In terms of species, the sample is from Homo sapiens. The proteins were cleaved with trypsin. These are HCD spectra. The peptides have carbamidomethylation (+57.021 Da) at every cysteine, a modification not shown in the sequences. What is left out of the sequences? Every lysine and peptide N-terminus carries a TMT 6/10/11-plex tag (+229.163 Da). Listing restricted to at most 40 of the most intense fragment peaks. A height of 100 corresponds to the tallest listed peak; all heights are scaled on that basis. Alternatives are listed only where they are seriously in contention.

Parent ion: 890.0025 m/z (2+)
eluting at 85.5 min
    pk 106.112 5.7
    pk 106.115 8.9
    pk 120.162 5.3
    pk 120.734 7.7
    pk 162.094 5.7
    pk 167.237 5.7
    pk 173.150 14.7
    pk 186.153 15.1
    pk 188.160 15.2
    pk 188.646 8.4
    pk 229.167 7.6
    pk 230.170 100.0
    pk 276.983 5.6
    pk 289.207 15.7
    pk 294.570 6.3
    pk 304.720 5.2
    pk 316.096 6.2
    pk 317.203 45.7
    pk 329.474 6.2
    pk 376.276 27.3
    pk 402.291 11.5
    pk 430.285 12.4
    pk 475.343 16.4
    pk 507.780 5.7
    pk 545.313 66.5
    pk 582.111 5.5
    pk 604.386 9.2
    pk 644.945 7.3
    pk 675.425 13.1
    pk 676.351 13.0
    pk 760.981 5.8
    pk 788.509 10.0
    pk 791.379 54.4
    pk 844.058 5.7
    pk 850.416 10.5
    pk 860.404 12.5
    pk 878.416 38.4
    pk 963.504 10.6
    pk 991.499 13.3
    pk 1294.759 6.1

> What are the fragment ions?
376.276 y1, 475.343 y2, 604.386 y3, 675.425 y4, 788.509 y5, 317.203 b1, 430.285 b2, 545.313 b3, 676.351 b4, 791.379 b5, 878.416 b6, 991.499 b7, 860.404 b6-H2O, 289.207 a1, 402.291 a2, 850.416 a6, 963.504 a7, 230.170 tag ion

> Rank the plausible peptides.
1. SLDMDSIIAEVK | 99%

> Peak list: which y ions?
y1, y2, y3, y4 and y5.

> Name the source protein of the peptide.
Keratin, type II cytoskeletal 8 (KRT8, P05787), residues 253 to 264.

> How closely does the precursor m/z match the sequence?
The m/z should be 890.0023 in theory, so the error is +0.2 ppm.